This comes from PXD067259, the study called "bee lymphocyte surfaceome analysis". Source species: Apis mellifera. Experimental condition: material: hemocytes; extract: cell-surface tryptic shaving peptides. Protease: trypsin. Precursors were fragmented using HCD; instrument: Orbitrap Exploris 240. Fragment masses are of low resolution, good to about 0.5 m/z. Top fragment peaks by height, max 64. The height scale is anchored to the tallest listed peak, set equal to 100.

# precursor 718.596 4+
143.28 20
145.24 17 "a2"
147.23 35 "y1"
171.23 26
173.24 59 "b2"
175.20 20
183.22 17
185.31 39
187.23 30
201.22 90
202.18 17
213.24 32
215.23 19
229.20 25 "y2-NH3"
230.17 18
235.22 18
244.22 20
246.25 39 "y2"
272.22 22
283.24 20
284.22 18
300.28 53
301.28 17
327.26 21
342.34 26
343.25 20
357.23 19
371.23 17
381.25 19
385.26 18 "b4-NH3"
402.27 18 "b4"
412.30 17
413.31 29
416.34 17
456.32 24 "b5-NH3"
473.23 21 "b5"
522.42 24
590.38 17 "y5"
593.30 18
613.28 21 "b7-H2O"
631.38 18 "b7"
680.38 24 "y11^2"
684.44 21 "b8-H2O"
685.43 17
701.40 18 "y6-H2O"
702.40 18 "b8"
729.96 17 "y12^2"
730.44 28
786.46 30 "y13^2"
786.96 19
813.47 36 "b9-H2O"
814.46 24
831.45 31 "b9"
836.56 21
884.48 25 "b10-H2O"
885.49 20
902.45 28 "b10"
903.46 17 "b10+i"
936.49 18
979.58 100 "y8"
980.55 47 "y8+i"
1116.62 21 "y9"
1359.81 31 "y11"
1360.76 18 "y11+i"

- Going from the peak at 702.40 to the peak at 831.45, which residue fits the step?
  The gap amounts to 129.05; the matching residue is glutamate (E) at residue mass 129.04.

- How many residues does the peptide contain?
  27 residues in total.

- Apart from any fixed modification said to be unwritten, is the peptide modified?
  None to report.

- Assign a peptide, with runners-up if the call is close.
  ATNDAGTAEAVAEVLVNEHPYENTEVK
Confidence in the match: very high, 99%

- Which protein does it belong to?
  Basement membrane-specific heparan sulfate proteoglycan core protein isoform X32 (LOC409722, A0A7M7MMJ1), residues 3028 to 3054.